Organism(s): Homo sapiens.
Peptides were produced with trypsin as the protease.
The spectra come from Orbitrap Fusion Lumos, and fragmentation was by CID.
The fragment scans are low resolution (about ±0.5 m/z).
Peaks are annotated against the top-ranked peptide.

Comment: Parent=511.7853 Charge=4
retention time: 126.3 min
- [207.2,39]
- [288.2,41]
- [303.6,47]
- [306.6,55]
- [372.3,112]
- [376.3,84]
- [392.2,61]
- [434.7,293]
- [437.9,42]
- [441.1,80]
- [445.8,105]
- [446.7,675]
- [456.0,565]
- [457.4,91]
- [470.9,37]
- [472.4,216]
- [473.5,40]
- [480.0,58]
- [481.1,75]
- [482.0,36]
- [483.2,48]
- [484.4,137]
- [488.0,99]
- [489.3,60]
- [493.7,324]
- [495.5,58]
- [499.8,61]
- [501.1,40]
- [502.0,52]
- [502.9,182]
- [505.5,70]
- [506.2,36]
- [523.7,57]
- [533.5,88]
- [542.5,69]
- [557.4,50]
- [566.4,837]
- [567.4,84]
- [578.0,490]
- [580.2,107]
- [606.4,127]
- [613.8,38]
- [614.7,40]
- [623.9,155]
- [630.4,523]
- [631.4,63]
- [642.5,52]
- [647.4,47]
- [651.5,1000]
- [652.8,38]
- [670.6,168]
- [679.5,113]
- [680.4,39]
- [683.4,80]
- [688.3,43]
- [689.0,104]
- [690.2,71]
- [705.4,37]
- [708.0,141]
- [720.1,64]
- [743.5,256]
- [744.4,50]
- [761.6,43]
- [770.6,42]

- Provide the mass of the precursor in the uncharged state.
  The neutral mass is 2043.112 Da, from (m/z − 1.00728) × 4.

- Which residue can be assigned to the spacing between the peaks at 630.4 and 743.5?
  gap=113.1; residue=leucine or isoleucine (L/I); residue mass=113.1

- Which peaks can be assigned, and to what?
    651.5 y11++
  630.4 b4
  578.0 y10++
  434.7 y11+++
  743.5 b5
  670.6 b10++
  708.0 y12++
  606.4 y5
  533.5 y9-H2O++
  542.5 y9++
  631.4 b4 iso1
  392.2 y3
  744.4 b5 iso1
  770.6 b12++
  705.4 y6

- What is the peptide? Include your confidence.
  (+229.16)-SPSELFAQHIVTIVHH 99%